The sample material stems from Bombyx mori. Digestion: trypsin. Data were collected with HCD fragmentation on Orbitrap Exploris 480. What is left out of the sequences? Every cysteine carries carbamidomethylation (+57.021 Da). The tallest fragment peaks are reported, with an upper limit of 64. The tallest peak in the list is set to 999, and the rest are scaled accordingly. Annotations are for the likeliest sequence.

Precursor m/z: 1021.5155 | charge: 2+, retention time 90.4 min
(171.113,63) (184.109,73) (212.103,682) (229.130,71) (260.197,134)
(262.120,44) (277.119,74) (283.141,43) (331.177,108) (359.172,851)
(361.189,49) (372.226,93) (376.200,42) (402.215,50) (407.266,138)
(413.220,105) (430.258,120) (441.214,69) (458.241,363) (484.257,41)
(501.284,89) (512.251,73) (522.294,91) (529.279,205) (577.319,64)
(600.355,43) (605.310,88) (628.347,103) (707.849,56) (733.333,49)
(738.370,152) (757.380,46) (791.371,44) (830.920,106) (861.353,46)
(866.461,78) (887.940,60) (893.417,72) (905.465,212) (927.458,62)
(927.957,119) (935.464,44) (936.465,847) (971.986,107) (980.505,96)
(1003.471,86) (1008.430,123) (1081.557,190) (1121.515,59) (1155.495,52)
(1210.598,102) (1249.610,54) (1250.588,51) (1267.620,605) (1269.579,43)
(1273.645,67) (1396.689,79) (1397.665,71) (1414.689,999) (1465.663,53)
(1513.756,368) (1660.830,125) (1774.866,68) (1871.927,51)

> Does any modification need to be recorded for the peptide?
No modifications to list.

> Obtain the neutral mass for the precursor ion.
2041.016 Da, which is the difference m/z − 1.00728 multiplied by 2.

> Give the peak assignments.
171.11 b2, 184.11 int(PN-CO), 212.10 int(PN), 260.20 y2, 262.12 int(NF), 283.14 int(APN), 359.17 int(PNF), 361.19 int(NFV), 407.27 y3, 458.24 int(PNFV), 501.28 a5, 512.25 b5-NH3, 522.29 y4, 529.28 b5, 600.36 a6, 605.31 int(PNFVF), 628.35 b6, 707.85 y12++, 738.37 y6, 757.38 y13++, 830.92 y14++, 866.46 y7, 887.94 y15++, 927.46 y16-H2O++, 927.96 y16-NH3++, 936.47 y16++, 971.99 y17++, 980.51 y8, 1081.56 y9, 1210.60 y10, 1249.61 y11-H2O, 1250.59 y11-NH3, 1267.62 y11, 1396.69 y12-H2O, 1397.67 y12-NH3, 1414.69 y12, 1513.76 y13, 1660.83 y14, 1774.87 y15, 1871.93 y16

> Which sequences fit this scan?
VAPNFVFGETNKSEDFLK, secure